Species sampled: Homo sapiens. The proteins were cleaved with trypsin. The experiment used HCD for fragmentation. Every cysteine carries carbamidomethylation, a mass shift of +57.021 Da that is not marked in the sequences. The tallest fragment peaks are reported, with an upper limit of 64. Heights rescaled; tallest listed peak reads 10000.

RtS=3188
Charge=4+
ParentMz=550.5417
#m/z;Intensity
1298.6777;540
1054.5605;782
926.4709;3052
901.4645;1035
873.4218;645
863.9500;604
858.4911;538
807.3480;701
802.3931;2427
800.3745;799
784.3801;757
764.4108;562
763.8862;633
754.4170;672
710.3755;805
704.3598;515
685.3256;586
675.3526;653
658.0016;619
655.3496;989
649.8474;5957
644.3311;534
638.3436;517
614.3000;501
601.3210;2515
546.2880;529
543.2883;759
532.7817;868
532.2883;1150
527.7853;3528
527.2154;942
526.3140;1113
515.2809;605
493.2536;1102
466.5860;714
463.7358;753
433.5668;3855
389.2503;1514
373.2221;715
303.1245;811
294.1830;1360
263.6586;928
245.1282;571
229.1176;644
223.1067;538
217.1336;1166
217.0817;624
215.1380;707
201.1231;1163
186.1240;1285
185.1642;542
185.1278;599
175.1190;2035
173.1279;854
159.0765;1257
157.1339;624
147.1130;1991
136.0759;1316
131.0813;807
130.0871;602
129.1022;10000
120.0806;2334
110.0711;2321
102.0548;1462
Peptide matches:
  ASEGKTVEVPFKGDVEHTIR | very high
Elemental formula: C96H155N27O32
Calculated mass: 2198.1331 Da
Share of listed intensity explained: 63%
Organism: Homo sapiens
Measured neutral mass: 2198.138 Da
Ions assigned:
imm. E: 102.0548
imm. H: 110.0711
imm. F: 120.0806
a2: 131.0813
b2: 159.0765
int(TV-28): 173.1279
y1: 175.1190
y3-18^2: 186.1240
int(TV): 201.1231
int(TI): 215.1380
int(SE): 217.0817
int(PF-28): 217.1336
int(VE): 229.1176
int(PF): 245.1282
y4^2: 263.6586
int(PFK): 373.2221
y3: 389.2503
y11^3: 433.5668
y8^2: 463.7358
y12^3: 466.5860
y4: 526.3140
y9^2: 527.7853
y19^4: 532.7817
parent-17^4: 546.2880
y10^2: 601.3210
y11^2: 649.8474
y5: 655.3496
y6: 754.4170
b15-18^2: 763.8862
b8-18: 784.3801
b8: 802.3931
y15^2: 863.9500
b9: 901.4645
y8: 926.4709
y9: 1054.5605
y11: 1298.6777